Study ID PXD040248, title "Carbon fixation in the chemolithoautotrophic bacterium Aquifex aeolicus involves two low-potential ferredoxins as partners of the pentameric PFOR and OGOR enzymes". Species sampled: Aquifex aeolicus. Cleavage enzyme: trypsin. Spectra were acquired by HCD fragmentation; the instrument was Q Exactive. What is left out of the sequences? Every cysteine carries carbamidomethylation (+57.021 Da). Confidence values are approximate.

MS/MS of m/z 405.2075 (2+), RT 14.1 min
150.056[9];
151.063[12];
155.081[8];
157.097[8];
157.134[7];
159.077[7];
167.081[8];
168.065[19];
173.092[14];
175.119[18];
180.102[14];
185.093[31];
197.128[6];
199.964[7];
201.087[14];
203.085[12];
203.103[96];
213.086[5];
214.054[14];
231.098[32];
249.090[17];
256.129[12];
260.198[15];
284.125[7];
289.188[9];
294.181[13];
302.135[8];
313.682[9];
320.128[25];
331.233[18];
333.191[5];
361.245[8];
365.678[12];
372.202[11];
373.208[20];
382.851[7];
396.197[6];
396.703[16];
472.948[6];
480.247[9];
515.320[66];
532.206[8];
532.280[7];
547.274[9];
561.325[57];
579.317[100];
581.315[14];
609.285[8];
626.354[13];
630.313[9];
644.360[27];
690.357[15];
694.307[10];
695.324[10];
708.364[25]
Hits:
- TETM(ox)AIK (confidence 0.45)
- TM(ox)AETIK (confidence 0.15)
Neutral mass: 808.400 Da
Assigned peaks for the leading candidate: 260.198 y2, 331.233 y3, 579.317 y5, 708.364 y6, 231.098 b2, 515.320 y5-CH4SO, 644.360 y6-CH4SO, 690.357 y6-H2O, 213.086 b2-H2O, 532.206 b5-H2O, 203.103 a2, 373.208 prec-CH4SO^2+, 320.128 int TM(ox)A